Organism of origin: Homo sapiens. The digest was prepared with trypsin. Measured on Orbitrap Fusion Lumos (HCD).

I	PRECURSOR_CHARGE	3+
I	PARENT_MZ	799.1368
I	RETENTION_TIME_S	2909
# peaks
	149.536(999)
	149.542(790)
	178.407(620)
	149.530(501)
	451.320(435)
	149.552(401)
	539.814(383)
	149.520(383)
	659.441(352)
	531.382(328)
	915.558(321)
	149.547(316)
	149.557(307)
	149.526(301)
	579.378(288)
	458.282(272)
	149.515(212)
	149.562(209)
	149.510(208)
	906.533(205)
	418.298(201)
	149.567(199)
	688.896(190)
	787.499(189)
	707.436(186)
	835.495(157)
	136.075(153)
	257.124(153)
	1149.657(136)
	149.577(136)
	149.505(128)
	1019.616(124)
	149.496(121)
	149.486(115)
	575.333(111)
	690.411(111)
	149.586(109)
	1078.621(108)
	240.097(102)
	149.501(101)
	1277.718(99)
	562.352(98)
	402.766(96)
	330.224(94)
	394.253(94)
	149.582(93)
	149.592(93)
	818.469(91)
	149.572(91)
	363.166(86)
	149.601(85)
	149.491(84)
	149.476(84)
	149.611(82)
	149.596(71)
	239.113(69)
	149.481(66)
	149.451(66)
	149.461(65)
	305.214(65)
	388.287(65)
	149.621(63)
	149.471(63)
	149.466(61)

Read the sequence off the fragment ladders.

The precursor appears at m/z 799.1368 with charge 3+; its neutral mass is 2394.389 Da.

For the y series, read from the C-terminus and start from water plus a proton (19.018):
y1 451.320: +432.302 = K(+304.21)
y2 579.378: +128.058 = Q
y3 707.436: +128.058 = Q
y4 835.495: +128.059 = Q
y5 906.533: +71.038 = A
y6 1019.616: +113.083 = L/I
Between the last y ion and the whole peptide (MH+): 1375.78 = an open gap

We read the b series from the N-terminus, starting from a proton (1.007):
b1 418.298: +417.291 = L/I with the terminal +304.21
b2 531.382: +113.084 = L/I
b3 659.441: +128.059 = Q
b4 787.499: +128.058 = Q
b5 915.558: +128.059 = Q
b6 1078.621: +163.063 = Y
b7 1149.657: +71.036 = A
b8 1277.718: +128.061 = Q

Between the cleavages of b 1277.718 and y 1019.616, by the precursor mass: 99.07 = V

Record: peptide [TMTpro]-LIQQQYAQVLAQQQK[TMTpro], matched; mass 2394.388 Da, calculated. The ladders do not distinguish L from I.

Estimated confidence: 0.99
Identified fragments: 136.08 Y immonium; 305.21 whole tag; 363.17 internal QYA; 418.30 b1; 451.32 y1; 531.38 b2; 562.35 y2-NH3; 579.38 y2; 659.44 b3; 690.41 y3-NH3; 707.44 y3; 787.50 b4; 818.47 y4-NH3; 835.50 y4; 906.53 y5; 915.56 b5; 1019.62 y6; 1078.62 b6; 1149.66 b7; 1277.72 b8